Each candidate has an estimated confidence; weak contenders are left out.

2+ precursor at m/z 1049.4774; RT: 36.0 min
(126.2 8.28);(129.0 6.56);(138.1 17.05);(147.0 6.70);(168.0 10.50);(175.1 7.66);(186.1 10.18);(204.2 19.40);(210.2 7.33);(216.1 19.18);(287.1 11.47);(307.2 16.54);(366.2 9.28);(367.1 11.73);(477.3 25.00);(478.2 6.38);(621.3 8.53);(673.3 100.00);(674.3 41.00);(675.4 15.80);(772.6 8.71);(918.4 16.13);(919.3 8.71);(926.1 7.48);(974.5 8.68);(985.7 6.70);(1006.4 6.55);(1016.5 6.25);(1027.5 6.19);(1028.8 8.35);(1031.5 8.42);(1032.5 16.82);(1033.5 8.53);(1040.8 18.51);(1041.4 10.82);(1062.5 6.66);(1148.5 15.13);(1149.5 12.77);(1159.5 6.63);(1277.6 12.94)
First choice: SQASSC(+57.02)SLQ(+0.98)SSDSVPVGLC(+57.02)K
P(correct): 85%
Close rivals: anything else (prob. 15%)
Mods: carbamidomethylation on C6, deamidation on Q9 and carbamidomethylation on C19; Chemical formula: C83H140N24O35S2; Monoisotopic mass: 2096.9354 Da; Precursor error: +2.3 ppm; Cleavages seen: 12 of 19; Source protein: Fetuin-B (FETUB, Q9UGM5); Position in protein: 219-238; Precursor neutral mass: 2096.940 Da; Stretches of unproven order: S4-C6, S7-L8, D12-S13, P15-V16, G17-L18
Explained peaks: 129.0 y1-18, 147.0 y1, 216.1 b2, 287.1 b3, 307.2 y2, 477.3 y4, 478.2 y4 13C, 621.3 b6, 673.3 y6, 674.3 y6 13C, 772.6 y7, 974.5 y9, 1006.4 y19^2, 1040.8 precursor-18^2, 1041.4 precursor-17^2, 1148.5 y11, 1149.5 y11 13C, 1277.6 y12

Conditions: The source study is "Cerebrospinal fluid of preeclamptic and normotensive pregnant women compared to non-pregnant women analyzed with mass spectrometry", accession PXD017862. Organism: Homo sapiens. Recorded for this sample: material: cerebrospinal fluid; clinical group: non-pregnant. Digestion was done with trypsin. Instrument and fragmentation method: Orbitrap Fusion Lumos, HCD. MS2 resolution: low (0.5 m/z tolerance).